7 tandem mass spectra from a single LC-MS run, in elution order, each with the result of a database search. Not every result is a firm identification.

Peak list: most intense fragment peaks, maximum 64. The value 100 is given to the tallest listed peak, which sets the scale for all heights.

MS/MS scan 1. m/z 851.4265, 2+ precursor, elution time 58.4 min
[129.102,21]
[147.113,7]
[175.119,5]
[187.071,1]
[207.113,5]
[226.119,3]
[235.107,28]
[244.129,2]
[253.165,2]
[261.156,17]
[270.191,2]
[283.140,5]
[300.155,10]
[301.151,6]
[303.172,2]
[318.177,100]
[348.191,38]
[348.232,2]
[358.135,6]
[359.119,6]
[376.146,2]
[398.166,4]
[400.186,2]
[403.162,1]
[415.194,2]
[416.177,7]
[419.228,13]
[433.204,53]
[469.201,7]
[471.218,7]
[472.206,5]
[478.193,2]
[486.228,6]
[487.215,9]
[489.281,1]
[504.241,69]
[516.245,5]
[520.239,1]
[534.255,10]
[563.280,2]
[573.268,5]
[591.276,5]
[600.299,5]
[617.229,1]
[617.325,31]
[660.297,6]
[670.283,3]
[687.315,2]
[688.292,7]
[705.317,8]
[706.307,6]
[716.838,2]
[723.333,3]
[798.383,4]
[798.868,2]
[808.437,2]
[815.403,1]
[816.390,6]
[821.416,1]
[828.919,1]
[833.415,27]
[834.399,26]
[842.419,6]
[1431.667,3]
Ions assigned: y1 175.119, b2-NH3 253.165, b2 270.191, y2 303.172, y4 489.281, y5-H2O 600.299, b7 808.437, parent-NH3 2+ 842.419, y13 1431.667
Rank 1: LRPQQGQGSMESVQR picked at isotope +1
Confidence: 50%
Next best: none of these - 50%
Precursor neutral mass: 1700.838 Da (M+1 peak)

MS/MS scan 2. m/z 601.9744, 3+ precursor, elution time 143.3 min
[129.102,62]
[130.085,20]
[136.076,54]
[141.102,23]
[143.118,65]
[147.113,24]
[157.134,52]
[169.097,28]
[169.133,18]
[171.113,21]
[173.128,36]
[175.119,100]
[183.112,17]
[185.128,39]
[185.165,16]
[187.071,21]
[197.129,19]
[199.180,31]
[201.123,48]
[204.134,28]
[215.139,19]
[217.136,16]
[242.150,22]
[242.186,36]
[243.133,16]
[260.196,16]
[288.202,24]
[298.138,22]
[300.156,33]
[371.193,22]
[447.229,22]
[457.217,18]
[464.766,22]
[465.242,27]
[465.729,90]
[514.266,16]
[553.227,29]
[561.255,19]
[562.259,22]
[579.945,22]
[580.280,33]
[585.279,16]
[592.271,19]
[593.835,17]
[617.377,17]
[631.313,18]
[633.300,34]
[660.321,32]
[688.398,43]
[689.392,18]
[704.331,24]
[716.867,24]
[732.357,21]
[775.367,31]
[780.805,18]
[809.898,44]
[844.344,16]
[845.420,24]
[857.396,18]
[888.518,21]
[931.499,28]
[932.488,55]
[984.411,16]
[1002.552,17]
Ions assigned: y1-H2O 129.102, y1-NH3 130.085, y1 147.113, a2 157.134, b2 185.128, b3 242.150, internal GEL 300.156, b4 371.193, y6 617.377, y13 2+ 660.321, y7 688.398, y14 2+ 716.867, y16 2+ 809.898, y17 2+ 845.420, y9 931.499, y10 1002.552
Rank 1: LAGELMDAANEAGSAVRK picked at isotope +1
Confidence: 99%
Next best: nothing close
Precursor neutral mass: 1802.901 Da (M+1 peak)
Residues the ladder does not order: M6-A8, N10-E11, G13-R17

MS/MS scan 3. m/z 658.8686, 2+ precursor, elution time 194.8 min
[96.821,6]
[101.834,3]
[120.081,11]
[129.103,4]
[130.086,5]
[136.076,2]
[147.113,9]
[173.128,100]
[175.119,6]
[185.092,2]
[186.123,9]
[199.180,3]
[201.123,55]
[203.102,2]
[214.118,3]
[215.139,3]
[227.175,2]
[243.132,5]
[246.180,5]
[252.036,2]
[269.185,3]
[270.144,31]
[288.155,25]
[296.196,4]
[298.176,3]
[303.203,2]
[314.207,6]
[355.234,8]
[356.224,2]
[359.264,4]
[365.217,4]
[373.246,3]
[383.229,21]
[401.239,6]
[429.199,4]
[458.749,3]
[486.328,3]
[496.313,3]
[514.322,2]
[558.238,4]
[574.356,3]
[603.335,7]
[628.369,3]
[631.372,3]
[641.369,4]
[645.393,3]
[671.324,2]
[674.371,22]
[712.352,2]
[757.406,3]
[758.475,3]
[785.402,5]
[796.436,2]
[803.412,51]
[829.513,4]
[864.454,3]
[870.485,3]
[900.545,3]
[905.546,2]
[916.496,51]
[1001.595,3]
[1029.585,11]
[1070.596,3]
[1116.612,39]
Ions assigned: y1-H2O 129.103, y1-NH3 130.086, y1 147.113, a2 173.128, internal LL-CO 199.180, b2 201.123, internal LE-CO 215.139, internal LL 227.175, internal LE 243.132, y2 246.180, b3-H2O 270.144, b3 288.155, internal LSL-H2O 296.196, internal LSL 314.207, y3 359.264, a4 373.246, b4-H2O 383.229, b4 401.239, internal LEAS(+27.99) 429.199, y8 2+ 458.749, a5 486.328, b5-H2O 496.313, b5 514.322, y5 603.335, y6 674.371, y7-H2O 785.402, y7 803.412, y8 916.496, y9 1029.585, y10 1116.612
Rank 1: SLSLLEAS(+27.99)ELVK
Confidence: 90%
Next best: nothing close
Precursor neutral mass: 1315.723 Da
Residues the ladder does not order: S1-L2, S8-E9

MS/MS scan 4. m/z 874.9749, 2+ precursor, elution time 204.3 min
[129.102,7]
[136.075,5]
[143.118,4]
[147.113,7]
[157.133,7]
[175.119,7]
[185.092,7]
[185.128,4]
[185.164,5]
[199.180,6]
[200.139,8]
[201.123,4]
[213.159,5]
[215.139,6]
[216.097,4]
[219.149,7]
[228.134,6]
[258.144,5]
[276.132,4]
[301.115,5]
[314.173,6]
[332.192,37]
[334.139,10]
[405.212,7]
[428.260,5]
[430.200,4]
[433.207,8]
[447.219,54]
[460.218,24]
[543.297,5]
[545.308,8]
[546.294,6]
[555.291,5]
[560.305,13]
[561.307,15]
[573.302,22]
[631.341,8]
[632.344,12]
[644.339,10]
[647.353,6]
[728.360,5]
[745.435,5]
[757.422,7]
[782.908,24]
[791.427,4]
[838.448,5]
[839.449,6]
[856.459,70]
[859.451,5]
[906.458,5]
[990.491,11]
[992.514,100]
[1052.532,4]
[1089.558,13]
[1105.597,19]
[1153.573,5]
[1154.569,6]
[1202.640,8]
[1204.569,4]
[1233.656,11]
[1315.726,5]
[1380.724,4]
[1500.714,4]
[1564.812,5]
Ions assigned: y1-H2O 129.102, y1 147.113, y2-H2O 258.144, b3 334.139, a4 405.212, b4 433.207, b5 546.294, y8 859.451, y9 990.491, y10 1089.558, y11 1202.640, y12 1315.726
Rank 1: FADVILVMDQGALVEK picked at isotope +1
Confidence: 90%
Next best: nothing close
Precursor neutral mass: 1747.935 Da (M+1 peak)
Residues the ladder does not order: F1-D3, D9-E15

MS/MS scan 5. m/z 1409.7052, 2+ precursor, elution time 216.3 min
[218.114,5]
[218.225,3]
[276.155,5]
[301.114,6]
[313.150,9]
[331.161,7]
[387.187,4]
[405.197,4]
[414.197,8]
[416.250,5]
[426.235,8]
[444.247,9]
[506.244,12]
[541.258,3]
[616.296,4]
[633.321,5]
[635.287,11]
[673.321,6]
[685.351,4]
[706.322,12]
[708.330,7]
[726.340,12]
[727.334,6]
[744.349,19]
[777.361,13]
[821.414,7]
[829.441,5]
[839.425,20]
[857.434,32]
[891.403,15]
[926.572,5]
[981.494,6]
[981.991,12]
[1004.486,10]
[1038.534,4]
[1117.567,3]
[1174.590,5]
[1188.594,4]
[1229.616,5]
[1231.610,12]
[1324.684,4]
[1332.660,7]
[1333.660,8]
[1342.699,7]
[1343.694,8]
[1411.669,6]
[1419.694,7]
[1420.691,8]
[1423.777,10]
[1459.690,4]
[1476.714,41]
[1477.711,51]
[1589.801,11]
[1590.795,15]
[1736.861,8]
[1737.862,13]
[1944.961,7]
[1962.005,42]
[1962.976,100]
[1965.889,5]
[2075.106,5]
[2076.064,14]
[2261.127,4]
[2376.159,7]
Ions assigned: y2 276.155, internal N(+0.98)GQ 301.114, b4-H2O 313.150, b4 331.161, y3-H2O 387.187, y3 405.197, internal LN(+0.98)GQ 414.197, a5 416.250, b5-H2O 426.235, b5 444.247, y4 506.244, b6-H2O 541.258, b7 616.296, y5 635.287, y6 706.322, b8-H2O 726.340, b8 744.349, y7 777.361, a9 829.441, b9-H2O 839.425, b9 857.434, y8 891.403, y19 2+ 981.494, y19 2+ 13C 981.991, y9 1004.486, y10 1117.567, y11 1174.590, b12 1229.616, y12 1231.610, b13-H2O 1324.684, y13 1332.660, y13 13C 1333.660, b13 1342.699, b13 13C 1343.694, y14 1419.694, y14 13C 1420.691, y15-NH3 1459.690, y15 1476.714, y15 13C 1477.711, y16 1589.801, y16 13C 1590.795, y17 1736.861, y17 13C 1737.862, y19-NH3 1944.961
Rank 1: TASALN(+0.98)GQLPQFIGSTGGLLNAAETEEK
Confidence: 90%
Next best: TASALNGQ(+0.98)LPQFIGSTGGLLNAAETEEK - 10%
The peaks do not settle the modification site.
Precursor neutral mass: 2817.396 Da
Residues the ladder does not order: T1-A4, N6-G7, P10-Q11, E27-K28

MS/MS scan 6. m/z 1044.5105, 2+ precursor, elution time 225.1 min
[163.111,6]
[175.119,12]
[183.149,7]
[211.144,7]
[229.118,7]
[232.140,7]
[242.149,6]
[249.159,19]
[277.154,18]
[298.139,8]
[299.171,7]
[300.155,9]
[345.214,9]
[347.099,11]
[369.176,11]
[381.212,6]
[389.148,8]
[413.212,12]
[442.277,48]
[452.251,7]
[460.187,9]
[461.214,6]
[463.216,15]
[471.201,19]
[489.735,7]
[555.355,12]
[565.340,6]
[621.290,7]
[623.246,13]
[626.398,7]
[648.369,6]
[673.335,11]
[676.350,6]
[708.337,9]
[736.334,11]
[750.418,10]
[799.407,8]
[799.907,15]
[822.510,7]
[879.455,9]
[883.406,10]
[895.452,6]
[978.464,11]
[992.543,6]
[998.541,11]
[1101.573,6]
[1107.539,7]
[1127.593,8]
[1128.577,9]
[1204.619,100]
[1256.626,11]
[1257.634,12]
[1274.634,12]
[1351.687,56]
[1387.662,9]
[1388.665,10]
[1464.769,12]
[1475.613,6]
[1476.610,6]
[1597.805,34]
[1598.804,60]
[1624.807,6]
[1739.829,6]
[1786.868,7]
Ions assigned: y1 175.119, y2 232.140, y4 442.277, b6-H2O 471.201, y5 555.355, y6 626.398, y14 2+ 799.407, y14 2+ 13C 799.907, y9 998.541, y10 1127.593, y11 1256.626, y11 13C 1257.634, y12 1387.662, y12 13C 1388.665, y14 1597.805, y14 13C 1598.804
Rank 1: GSGVGMPLMEEGWEALPIGR picked at isotope +2
Confidence: 99%
Next best: nothing close
Precursor neutral mass: 2087.006 Da (M+2 peak)
Residues the ladder does not order: G1-M6, P7-L8, G12-E14, P17-I18

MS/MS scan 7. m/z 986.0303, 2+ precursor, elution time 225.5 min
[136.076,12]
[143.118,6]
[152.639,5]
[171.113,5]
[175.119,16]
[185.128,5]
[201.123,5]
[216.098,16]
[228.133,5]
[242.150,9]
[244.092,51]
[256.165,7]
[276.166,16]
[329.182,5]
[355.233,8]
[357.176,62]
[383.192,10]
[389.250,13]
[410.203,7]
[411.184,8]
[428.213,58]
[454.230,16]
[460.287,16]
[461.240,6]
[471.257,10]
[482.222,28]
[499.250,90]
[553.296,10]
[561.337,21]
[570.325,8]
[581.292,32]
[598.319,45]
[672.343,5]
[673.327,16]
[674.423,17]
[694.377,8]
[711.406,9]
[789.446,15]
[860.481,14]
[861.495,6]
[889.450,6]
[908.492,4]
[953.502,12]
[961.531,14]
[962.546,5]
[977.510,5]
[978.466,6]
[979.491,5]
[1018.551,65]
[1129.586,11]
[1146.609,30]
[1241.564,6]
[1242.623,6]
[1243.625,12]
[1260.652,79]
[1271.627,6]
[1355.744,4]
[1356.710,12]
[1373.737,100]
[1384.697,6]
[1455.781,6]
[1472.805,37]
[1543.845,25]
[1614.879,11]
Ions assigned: internal AV-CO 143.118, internal AV 171.113, y1 175.119, internal LA 185.128, a2 216.098, internal LN 228.133, internal AAV 242.150, b2 244.092, internal LAA 256.165, y2 276.166, a3 329.182, internal LAAV 355.233, b3 357.176, y3 389.250, b4-H2O 410.203, b4 428.213, y4 460.287, a5 471.257, b5 499.250, y5 561.337, a6 570.325, b6 598.319, y6 674.423, b7 711.406, y7 789.446, y8 860.481, b9 953.502, y9 961.531, parent-NH3 2+ 977.510, y10 1018.551, y11-NH3 1129.586, y11 1146.609, y12-NH3 1243.625, y12 1260.652, y13-NH3 1356.710, y13 1373.737, y14-NH3 1455.781, y14 1472.805, y15 1543.845, y16 1614.879
Rank 1: (+57.02)-GELAAVLNQGTADITALTR
Confidence: 35%
Next best: GE(+57.02)LAAVLNQGTADITALTR - 30%; none of these - 35%
The peaks do not settle the modification site.
Precursor neutral mass: 1970.046 Da

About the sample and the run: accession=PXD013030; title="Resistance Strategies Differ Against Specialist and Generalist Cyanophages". Conditions of this sample: organism: Synechococcus; treatment: uninfected. Digestion: trypsin. Mass spectrometer: Q Exactive. Fragmentation method: HCD.